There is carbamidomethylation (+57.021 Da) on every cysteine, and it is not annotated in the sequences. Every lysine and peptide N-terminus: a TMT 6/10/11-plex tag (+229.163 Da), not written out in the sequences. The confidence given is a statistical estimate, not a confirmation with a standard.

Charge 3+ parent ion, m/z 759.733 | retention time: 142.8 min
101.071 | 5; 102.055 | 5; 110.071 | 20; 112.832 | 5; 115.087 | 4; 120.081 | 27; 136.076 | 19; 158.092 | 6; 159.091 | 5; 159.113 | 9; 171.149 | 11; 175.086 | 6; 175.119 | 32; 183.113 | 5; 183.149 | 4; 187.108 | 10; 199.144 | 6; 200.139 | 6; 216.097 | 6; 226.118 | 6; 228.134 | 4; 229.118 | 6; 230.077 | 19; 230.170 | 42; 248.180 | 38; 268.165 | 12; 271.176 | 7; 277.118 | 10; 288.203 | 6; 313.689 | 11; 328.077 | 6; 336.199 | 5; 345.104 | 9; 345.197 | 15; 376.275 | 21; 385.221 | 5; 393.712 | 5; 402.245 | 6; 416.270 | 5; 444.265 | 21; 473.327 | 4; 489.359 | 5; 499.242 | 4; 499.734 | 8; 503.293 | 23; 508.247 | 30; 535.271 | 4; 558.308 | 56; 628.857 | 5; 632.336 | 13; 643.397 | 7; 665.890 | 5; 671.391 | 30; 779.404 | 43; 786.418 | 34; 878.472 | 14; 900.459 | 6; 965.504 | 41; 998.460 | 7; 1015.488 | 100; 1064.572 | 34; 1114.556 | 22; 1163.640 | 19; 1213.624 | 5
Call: DVNLDNDVVVSVFETNIR
Conf.: very high
Other contenders: n/a
Calculated mass: 2276.1851 Da; Intensity explained: 75%; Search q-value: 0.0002; Measured neutral mass: 2276.177 Da
Ions assigned: y1 +R = 175.119; y2 +I = 288.203; y3 +N = 402.245; y4 +T = 503.293; y5 +E = 632.336; y6 +F = 779.404; y7 +V = 878.472; y8 +S = 965.504; y9 +V = 1064.572; y10 +V = 1163.640; b1 +D = 345.197; b2 +V = 444.265; b3 +N = 558.308; b4 +L = 671.391; b5 +D = 786.418; b6 +N = 900.459; b7 +D = 1015.488; b8 +V = 1114.556; b9 +V = 1213.624; y1-NH3 = 158.092; y2-NH3 = 271.176; y3-NH3 = 385.221; b7-NH3 = 998.460; a2 = 416.270; a4 = 643.397; internal VS-CO = 159.113; internal VV-CO = 171.149; internal VS = 187.108; internal VV = 199.144; internal NL-CO = 200.139; internal TN = 216.097; internal NL = 228.134; internal LD = 229.118; internal DN = 230.077; internal FE = 277.118; internal DND = 345.104; imm E = 102.055; imm F = 120.081; cleaved tag = 230.170

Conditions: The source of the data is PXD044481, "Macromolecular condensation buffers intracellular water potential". Sampled organism(s): Mus musculus. Recorded for this sample: material: primary lung fibroblasts; tmt channels: control, hypoosmotic, hyperosmotic, low temperature, high temperature (duplicates) mixed in one run. The proteins underwent trypsin digestion. Fragment spectra were generated by HCD and measured on Q Exactive.